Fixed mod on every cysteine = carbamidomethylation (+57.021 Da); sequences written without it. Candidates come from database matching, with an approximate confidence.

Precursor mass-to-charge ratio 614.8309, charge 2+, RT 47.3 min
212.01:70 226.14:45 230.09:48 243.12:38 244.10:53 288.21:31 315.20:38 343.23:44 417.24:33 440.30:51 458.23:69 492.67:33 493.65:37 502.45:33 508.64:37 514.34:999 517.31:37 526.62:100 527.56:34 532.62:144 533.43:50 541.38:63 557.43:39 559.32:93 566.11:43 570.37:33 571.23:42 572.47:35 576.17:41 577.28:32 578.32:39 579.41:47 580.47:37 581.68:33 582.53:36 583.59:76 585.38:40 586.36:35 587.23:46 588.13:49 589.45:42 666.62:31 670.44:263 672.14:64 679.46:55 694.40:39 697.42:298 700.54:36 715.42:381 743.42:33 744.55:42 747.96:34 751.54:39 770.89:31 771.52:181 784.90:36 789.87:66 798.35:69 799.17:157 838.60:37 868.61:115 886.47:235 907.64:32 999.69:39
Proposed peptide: GTALDTGVPLER
How sure: confident
Mods: none; Theoretical neutral mass: 1227.6459 Da; Precursor error: +1.1 ppm; Share of listed intensity explained: 53%; Bond coverage: 6 of 11; Order not fixed by the main ion series: G1-A3, G7-V8, L10-R12
Peak assignments: 230.09 b3; 315.20 a4; 343.23 b4; 417.24 y3; 440.30 b5-H2O; 458.23 b5; 514.34 y4; 541.38 b6-H2O; 559.32 b6; 670.44 y6; 697.42 b8-H2O; 715.42 b8; 771.52 y7; 886.47 y8

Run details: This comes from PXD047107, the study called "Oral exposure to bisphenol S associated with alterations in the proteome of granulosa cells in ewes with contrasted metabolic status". This one is from Ovis aries. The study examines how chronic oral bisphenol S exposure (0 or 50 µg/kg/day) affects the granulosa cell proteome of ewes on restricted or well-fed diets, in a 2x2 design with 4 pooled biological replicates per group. Sample details: strain: Ile-de-France; material: granulosa cells from preovulatory follicles; fraction: gel band 1. The sample was digested using trypsin. Instrument for these spectra: LTQ Orbitrap Velos. Fragment masses are of low resolution, good to about 0.5 m/z.